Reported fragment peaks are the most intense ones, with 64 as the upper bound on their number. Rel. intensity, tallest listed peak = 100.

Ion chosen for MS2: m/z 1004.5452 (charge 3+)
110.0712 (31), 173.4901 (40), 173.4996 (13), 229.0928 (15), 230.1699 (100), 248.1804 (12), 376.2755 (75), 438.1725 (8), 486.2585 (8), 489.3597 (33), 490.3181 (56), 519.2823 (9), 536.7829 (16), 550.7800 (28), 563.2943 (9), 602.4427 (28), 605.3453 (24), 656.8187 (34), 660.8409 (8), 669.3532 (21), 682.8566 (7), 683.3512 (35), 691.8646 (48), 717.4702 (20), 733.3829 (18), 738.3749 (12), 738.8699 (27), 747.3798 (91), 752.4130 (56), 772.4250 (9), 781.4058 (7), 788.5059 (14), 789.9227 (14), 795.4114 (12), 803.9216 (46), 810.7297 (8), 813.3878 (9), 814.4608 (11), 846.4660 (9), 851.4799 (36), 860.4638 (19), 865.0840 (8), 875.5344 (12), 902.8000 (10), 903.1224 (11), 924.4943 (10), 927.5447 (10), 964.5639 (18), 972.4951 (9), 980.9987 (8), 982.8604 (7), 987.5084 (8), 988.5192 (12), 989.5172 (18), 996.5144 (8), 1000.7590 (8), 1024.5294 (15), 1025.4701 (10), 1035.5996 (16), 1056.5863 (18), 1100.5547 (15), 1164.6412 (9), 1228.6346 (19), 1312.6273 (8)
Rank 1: NNIDK(tmt)LEGDHQLIQEALVFDNK(tmt)
Confidence: almost certain, 99%
Not ruled out: none
Chemical formula: C127[13C]8H217N33[15N]2O42
Calculated mass: 3010.6129 Da
Mass error: +0.3 ppm
Share of listed intensity explained: 57%
Bonds covered: 17 of 21
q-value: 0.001
Protein: Actinin alpha 2 (ACTN2, A0A8D1QD64)
Location: 690-711
Neutral mass: 3010.614 Da
Peak assignments: y1 at 376.2755, y2 at 490.3181, y3 at 605.3453, y4 at 752.4130, y5 at 851.4799, y6 at 964.5639, y7 at 1035.5996, y8 at 1164.6412, b2 at 229.0928, b5 at 814.4608, b6 at 927.5447, b7 at 1056.5863, b9 at 1228.6346, b10 2+ at 683.3512, b11 2+ at 747.3798, b12 2+ at 803.9216, b13 2+ at 860.4638, b14 2+ at 924.4943, b16 2+ at 1024.5294, b11-H2O 2+ at 738.3749, b11-NH3 2+ at 738.8699, b12-NH3 2+ at 795.4114, internal-GDHQ at 438.1725, imm(H) at 110.0712, tag ion at 230.1699

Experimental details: Species of origin: Sus scrofa domesticus. Conditions of this sample: strain: Large White; material: myocardial tissue. The peptides result from digestion with trypsin. Instrument used: Orbitrap Fusion. Fragmentation used: HCD.